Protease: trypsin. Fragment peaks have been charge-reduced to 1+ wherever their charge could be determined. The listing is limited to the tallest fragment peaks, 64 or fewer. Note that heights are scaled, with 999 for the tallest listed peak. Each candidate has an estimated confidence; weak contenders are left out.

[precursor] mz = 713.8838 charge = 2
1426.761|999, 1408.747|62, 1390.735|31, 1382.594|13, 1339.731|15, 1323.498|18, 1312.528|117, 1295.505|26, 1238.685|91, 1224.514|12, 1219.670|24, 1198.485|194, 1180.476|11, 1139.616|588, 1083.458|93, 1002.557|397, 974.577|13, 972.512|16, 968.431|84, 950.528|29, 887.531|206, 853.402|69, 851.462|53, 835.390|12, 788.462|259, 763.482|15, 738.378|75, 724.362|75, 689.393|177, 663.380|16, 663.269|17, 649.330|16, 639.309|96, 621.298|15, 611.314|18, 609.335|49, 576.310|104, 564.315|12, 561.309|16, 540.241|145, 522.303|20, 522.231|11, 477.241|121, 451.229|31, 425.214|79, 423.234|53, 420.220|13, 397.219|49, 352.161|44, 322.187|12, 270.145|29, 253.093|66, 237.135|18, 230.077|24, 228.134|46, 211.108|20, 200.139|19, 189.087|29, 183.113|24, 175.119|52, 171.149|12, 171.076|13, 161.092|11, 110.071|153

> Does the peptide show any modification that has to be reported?
None to report.

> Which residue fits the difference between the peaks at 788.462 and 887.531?
For a gap of 99.069, the match is valine (V), with residue mass 99.068.

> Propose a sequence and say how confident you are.
STVHDVVLVGGSTR
Chance of being right: 99%

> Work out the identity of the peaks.
  175.119 y1 +R
  420.220 y4 +GST
  477.241 y5 +G
  576.310 y6 +V
  689.393 y7 +L
  788.462 y8 +V
  887.531 y9 +V
  1002.557 y10 +D
  1139.616 y11 +H
  1238.685 y12 +V
  1339.731 y13 +T
  189.087 b2 +ST
  425.214 b4 +VH
  540.241 b5 +D
  639.309 b6 +V
  738.378 b7 +V
  851.462 b8 +L
  950.528 b9 +V
  561.309 y11-H2O++
  171.076 b2-H2O
  270.145 b3-H2O
  522.231 b5-H2O
  621.298 b6-H2O
  161.092 a2
  397.219 a4
  611.314 a6
  1426.761 precursor
  237.135 internal-VH
  253.093 internal-HD
  352.161 internal-VHD
  451.229 internal-VHDV
  110.071 imm(H)

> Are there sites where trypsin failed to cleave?
There are none.